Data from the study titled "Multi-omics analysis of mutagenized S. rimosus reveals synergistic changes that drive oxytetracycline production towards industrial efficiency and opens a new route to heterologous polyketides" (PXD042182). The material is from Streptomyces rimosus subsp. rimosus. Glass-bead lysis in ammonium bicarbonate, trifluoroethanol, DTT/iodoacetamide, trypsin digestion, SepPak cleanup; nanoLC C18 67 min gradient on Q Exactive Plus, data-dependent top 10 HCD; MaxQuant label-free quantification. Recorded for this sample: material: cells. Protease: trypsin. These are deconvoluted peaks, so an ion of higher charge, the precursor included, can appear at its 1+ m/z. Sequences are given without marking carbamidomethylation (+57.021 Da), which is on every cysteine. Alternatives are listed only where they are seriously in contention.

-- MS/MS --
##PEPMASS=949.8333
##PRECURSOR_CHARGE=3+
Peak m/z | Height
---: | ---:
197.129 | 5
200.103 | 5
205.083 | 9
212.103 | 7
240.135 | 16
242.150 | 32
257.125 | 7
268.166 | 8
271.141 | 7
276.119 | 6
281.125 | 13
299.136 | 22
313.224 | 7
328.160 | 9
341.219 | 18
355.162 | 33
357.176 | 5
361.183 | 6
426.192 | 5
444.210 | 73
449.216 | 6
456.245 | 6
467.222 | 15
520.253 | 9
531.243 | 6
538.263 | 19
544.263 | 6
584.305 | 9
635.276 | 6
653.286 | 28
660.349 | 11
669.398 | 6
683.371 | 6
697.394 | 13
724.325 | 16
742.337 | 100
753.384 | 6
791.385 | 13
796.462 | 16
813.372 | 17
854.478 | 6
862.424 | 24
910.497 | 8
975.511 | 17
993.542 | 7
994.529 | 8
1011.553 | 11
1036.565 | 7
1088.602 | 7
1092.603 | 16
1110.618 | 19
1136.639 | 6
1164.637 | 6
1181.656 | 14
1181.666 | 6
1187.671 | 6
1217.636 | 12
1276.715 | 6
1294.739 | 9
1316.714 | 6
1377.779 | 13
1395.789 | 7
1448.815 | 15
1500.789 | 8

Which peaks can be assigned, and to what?
200.103	int QA
205.083	y2
212.103	int PGG
240.135	int AAP
242.150	b3
257.125	int AQG
276.119	y3
299.136	int PGGS
313.224	a4
328.160	int QAQ
341.219	b4
355.162	int PAAD
357.176	int QDI
444.210	y5
456.245	int LVQD
531.243	y6
584.305	b6
669.398	a7
697.394	b7
724.325	y9-H2O
742.337	y9
796.462	b8
813.372	y10
910.497	b9
993.542	b10-H2O
994.529	b10-NH3
1011.553	b10
1092.603	b11-H2O
1110.618	b11
1164.637	b12-NH3
1181.656	b12
1294.739	b13
1377.779	b14-H2O
1395.789	b14
1448.815	b15-H2O

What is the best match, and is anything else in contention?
{"GALVQDIVNTVAITAIQAQGAAPGGSPAADA": "99%"}

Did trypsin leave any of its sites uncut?
Count: 0.